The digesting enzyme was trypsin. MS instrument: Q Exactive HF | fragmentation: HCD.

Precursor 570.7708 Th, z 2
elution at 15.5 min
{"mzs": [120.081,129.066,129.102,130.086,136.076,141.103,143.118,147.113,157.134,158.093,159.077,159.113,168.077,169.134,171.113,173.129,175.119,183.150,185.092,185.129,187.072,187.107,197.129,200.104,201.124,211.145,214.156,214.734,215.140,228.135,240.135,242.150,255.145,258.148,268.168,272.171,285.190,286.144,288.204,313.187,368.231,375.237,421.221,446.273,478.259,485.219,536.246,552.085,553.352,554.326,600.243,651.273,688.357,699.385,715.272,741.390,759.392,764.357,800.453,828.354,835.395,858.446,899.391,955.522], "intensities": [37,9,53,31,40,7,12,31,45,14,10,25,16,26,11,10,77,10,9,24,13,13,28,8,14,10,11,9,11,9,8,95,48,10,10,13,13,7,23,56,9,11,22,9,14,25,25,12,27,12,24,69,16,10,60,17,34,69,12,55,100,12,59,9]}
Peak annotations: y1+ +R at 175.119, y3+ +YM[Oxidation] at 485.219, y4+ +D at 600.243, y5+ +D at 715.272, y6+ +I at 828.354, y7+ +A at 899.391, b2+ +GA at 129.066, b3+ +I at 242.150, b4+ +A at 313.187, y1-NH3+ at 158.093, y3-CH4SO+ at 421.221, y4-CH4SO+ at 536.246, y5-CH4SO+ at 651.273, y6-CH4SO+ at 764.357, y7-CH4SO+ at 835.395, a3+ at 214.156, a4+ at 285.190, imm. Y at 136.076
Possible peptides:
1) GAIAIDDYM[Oxidation]R - near certain
PTMs: oxidation on M9; Formula: C48H77N13O17S; Monoisotopic mass: 1139.5281 Da; Error: -0.9 ppm; Matched intensity: 51%; Observed mass: 1139.527 Da; Order not fixed by the main ion series: G1-A2, Y8-M9